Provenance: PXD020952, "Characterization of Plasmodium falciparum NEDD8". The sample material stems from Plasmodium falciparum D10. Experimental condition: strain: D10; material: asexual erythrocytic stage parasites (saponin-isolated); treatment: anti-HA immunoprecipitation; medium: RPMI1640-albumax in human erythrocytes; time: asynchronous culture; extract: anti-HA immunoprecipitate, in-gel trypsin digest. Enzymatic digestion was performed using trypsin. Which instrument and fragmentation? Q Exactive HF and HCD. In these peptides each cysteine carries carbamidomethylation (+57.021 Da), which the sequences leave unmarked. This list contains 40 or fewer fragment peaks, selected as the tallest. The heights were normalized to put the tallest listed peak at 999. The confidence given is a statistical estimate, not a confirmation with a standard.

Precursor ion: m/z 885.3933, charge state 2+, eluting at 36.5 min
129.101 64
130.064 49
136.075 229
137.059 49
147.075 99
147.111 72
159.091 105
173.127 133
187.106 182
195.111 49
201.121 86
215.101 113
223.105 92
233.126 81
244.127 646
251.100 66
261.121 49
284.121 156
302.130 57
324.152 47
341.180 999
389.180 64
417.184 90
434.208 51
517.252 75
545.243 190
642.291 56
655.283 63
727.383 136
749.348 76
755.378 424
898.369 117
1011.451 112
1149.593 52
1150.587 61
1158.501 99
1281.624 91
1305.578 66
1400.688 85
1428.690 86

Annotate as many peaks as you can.
147.111	y1
655.283	y5
898.369	y7
1011.451	y8
1158.501	y9
1305.578	y10
215.101	b2
302.130	b3
129.101	y1-H2O
284.121	b3-H2O
187.106	a2
136.075	immonium Y

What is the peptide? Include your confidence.
DVSYFFLNENCAYK
Match confidence: secure, 99%

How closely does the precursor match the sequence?
Expected m/z 885.3956; deviation -2.6 ppm.

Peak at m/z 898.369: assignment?
The peak at m/z 898.369 comes from y7, that is, the last 7 residues (NENCAYK), charge 1+.

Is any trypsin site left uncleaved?
Zero missed sites.

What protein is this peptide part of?
Serine/threonine protein kinase VPS15, putative (PF3D7_0823000, Q8IB64), residues 224 to 237.